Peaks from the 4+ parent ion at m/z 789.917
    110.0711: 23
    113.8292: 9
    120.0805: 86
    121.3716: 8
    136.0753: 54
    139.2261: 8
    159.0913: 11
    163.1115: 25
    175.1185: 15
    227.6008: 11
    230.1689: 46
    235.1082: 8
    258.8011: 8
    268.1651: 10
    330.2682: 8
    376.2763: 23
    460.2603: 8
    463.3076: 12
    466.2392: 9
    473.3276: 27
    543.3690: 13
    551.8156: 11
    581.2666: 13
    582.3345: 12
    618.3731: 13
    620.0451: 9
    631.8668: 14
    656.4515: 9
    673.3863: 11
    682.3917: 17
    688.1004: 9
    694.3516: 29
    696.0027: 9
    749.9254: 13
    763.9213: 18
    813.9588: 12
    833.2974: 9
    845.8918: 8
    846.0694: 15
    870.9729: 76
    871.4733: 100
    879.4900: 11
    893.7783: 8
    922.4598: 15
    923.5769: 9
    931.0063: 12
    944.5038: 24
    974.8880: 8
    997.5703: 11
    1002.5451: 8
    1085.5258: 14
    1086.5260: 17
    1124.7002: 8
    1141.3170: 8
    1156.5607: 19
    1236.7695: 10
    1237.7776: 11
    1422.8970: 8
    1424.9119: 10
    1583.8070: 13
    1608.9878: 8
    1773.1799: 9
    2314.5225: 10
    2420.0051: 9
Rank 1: (+229.16)-WFAGDK(+229.16)VTYVDFLAYDILDQYR (prob. 99%)
Elemental formula: C145[13C]8H220N30[15N]2O40
Calculated mass: 3155.6374 Da
Matched intensity: 56%
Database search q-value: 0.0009
Precursor neutral mass: 3155.639 Da
Cleavage: one end was not made by the enzyme
Identified fragments: 120.0805: imm F, 136.0753: imm Y, 159.0913: imm W, 175.1185: y1, 230.1689: intact tag, 235.1082: int. AY, 466.2392: y3, 581.2666: y4, 582.3345: b6(2+), 631.8668: b7(2+), 673.3863: b8-18(2+), 682.3917: b8(2+), 694.3516: y5, 763.9213: b9(2+), 870.9729: b11(2+), 871.4733: b11(2+) isotope, 922.4598: y7, 944.5038: b12(2+), 1085.5258: y8, 1086.5260: y8 isotope, 1156.5607: y9

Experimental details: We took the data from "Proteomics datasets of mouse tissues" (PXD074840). The sample was obtained from Mus musculus. Sample details: strain: C57BL/6N; sex: male and female mixed in TMT set. The peptides come from proteins digested with trypsin. Spectra were recorded on Orbitrap Exploris 240 using HCD fragmentation.